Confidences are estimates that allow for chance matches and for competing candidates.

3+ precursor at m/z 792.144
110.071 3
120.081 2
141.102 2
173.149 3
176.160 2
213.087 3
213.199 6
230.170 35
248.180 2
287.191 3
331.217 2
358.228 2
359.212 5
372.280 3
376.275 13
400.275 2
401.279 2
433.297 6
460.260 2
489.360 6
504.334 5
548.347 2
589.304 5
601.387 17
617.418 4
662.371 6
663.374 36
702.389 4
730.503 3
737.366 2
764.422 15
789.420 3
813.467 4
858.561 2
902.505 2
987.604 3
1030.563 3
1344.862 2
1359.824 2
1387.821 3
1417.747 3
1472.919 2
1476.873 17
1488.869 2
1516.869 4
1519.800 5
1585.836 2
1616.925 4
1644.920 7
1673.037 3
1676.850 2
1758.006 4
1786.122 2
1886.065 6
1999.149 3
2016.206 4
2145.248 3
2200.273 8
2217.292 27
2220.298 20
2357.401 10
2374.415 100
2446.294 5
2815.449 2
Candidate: [TMT6plex]-ETELSLQK[TMT6plex]EQLQLK[TMT6plex]
Certainty: 99%
PTMs: a TMT 6/10/11-plex tag on the N-terminus, a TMT 6/10/11-plex tag on K8 and a TMT 6/10/11-plex tag on K14
Monoisotopic mass: 2373.4088 Da
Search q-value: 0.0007
Species: Homo sapiens
Labelled peaks: 230.17 whole tag; 331.22 a1; 359.21 b1; 376.28 y1; 460.26 b2; 489.36 y2; 589.30 b3; 617.42 y3; 702.39 b4; 730.50 y4; 789.42 b5; 858.56 y5; 902.51 b6; 987.60 y6; 1030.56 b7; 1344.86 y7; 1359.82 a8; 1387.82 b8; 1472.92 y8; 1488.87 a9; 1516.87 b9; 1616.93 a10; 1644.92 b10; 1673.04 y10; 1758.01 b11; 1786.12 y11; 1886.07 b12; 1999.15 b13; 2016.21 y13; 2374.42 p

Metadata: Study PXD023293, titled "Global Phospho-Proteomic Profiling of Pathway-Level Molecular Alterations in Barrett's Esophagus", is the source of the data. Sample from Homo sapiens. The sample: material: esophageal biopsy; multiplexed: Barrett's esophagus, paired adjacent normal and non-Barrett's control biopsies. Digestion enzyme: trypsin. The instrument was Q Exactive HF-X. These are deconvoluted peaks, so an ion of higher charge, the precursor included, can appear at its 1+ m/z.